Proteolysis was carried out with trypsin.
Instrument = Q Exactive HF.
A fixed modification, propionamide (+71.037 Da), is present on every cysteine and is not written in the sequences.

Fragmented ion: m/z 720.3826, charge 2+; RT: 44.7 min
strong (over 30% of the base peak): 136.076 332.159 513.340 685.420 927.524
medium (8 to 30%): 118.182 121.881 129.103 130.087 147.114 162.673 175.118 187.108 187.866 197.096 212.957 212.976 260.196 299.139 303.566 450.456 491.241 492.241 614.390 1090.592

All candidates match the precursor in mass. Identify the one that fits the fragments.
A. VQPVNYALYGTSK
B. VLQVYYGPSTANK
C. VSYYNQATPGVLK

Candidate C.

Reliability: 99%
Identified fragments: {"136.076": "Imm-Y", "513.340": "y5", "332.159": "b3-H2O", "927.524": "y9", "685.420": "y7", "1090.592": "y10", "614.390": "y6", "129.103": "y1-H2O", "147.114": "y1", "260.196": "y2", "187.108": "b2", "130.087": "y1-NH3"}